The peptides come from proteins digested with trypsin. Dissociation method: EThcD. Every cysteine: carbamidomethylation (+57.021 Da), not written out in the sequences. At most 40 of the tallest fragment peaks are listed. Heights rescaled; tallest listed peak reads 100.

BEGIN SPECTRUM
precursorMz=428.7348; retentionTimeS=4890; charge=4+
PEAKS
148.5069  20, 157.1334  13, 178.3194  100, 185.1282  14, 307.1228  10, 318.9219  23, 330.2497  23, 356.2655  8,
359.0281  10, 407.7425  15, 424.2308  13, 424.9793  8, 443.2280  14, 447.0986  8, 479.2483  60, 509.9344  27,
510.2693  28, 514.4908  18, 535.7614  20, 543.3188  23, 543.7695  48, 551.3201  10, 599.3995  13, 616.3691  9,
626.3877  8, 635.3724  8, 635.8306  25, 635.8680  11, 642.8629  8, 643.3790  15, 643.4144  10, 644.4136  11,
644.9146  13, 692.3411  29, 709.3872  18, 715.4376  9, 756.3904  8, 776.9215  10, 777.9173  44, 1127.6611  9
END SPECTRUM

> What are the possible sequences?
AIKELAEGIEAQFHR - very strong, 99%

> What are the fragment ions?
479.2483 is y8(2+), 543.7695 is y9(2+), 635.8306 is y11(2+), 509.9344 is y13(3+), 443.2280 is z3, 535.7614 is z9(2+), 692.3411 is z12(2+), 756.3904 is z13(2+), 185.1282 is b2, 626.3877 is b6, 330.2497 is c3, 643.4144 is c6, 709.3872 is c13(2+), 777.9173 is c14(2+), 157.1334 is a2, 510.2693 is y13(3+)+i

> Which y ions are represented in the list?
y8, y9, y11 and y13.

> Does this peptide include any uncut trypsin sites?
Missed sites: 1, after K3.

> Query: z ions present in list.
z3, z9, z12 and z13.